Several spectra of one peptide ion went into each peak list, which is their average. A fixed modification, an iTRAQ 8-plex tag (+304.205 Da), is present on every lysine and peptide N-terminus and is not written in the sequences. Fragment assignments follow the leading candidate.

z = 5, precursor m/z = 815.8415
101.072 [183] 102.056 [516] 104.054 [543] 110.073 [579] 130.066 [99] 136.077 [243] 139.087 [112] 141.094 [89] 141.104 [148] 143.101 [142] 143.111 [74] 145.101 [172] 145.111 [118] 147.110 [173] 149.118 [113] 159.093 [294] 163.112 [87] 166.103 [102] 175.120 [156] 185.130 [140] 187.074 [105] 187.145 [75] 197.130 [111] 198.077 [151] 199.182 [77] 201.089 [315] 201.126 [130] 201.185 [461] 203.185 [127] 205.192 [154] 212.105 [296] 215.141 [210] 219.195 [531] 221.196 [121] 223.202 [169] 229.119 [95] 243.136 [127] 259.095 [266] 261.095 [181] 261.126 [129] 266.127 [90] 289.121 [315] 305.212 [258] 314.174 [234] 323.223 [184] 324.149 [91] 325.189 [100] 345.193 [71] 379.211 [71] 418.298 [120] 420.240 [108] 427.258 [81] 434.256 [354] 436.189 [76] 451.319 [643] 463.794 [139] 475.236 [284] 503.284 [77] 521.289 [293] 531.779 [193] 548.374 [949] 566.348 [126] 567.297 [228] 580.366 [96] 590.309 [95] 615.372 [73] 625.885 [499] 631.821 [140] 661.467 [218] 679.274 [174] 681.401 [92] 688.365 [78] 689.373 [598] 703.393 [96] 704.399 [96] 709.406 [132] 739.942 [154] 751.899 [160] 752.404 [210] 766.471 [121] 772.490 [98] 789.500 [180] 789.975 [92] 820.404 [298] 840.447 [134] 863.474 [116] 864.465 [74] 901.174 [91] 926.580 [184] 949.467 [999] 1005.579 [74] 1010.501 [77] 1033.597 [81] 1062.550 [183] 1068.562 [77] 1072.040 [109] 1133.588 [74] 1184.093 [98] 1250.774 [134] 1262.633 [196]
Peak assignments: 451.319 y1; 548.374 y2; 661.467 y3; 926.580 y5; 463.794 y5(2+); 1250.774 y8; 625.885 y8(2+); 739.942 y10(2+); 434.256 b1; 521.289 b2; 689.373 b4; 949.467 b6; 1062.550 b7; 1133.588 b8; 1262.633 b9; 772.490 y4-NH3; 681.401 y9-H2O(2+); 503.284 b2-H2O; 1184.093 b19-H2O(2+); 185.130 internal-IA; 187.074 internal-GE; 187.145 internal-TL-CO; 197.130 internal-TL-H2O; 201.089 internal-AE; 201.126 internal-VE-CO; 212.105 internal-PN; 215.141 internal-TL; 229.119 internal-VE; 243.136 internal-EI; 261.095 internal-ME; 266.127 internal-HQ; 314.174 internal-EIA; 324.149 internal-WH; 325.189 internal-PNI; 379.211 internal-IHQ; 427.258 internal-IAEL; 590.309 internal-PNIHQ; 703.393 internal-PNIHQL; 101.072 Imm-Q; 102.056 Imm-E; 104.054 Imm-M; 110.073 Imm-H; 159.093 Imm-W; 305.212 whole tag
ID: ESPAMEIAELIAQWHSGETLVVEPNIHQLPK [firm, 99%]
PTMs: only the fixed ones
Share of listed intensity explained: 57%
Species: Escherichia coli

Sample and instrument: Organism: Escherichia coli. Acquired with HCD fragmentation.